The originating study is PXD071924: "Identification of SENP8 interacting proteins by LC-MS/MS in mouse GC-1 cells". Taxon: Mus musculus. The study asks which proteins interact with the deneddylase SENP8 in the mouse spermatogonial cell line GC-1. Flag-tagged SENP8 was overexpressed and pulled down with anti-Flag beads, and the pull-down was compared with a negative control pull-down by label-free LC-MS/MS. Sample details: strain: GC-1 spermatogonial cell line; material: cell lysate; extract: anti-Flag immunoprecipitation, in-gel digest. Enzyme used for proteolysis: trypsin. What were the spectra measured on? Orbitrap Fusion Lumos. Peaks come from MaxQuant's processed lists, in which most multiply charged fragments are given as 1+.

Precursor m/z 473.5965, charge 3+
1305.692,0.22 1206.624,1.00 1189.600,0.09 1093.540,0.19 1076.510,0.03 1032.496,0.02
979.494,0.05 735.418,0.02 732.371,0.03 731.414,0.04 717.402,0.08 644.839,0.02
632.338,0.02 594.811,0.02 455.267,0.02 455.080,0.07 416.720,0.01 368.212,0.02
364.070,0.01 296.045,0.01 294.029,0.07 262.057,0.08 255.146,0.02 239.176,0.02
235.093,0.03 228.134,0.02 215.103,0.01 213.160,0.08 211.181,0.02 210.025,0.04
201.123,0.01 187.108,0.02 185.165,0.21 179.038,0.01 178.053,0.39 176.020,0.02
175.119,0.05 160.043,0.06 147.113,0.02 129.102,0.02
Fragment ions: 175.119 -> y1+ | 185.165 -> a2+ | 213.160 -> b2+ | 228.134 -> int LN | 416.720 -> y6++ | 594.811 -> y9-H2O++ | 644.839 -> y10-NH3++ | 717.402 -> y5+ | 979.494 -> y7+ | 1076.510 -> y8-NH3+ | 1093.540 -> y8+ | 1189.600 -> y9-NH3+ | 1206.624 -> y9+ | 1305.692 -> y10+
Best match: LVLNFDEEKRR
Confidence in the match: 99%
Modifications: none
Precursor error: -0.1 ppm
Explained intensity: 65%
Protein's organism: Mus musculus
Observed mass: 1417.768 Da
Residues whose order the peaks leave open: E7-R10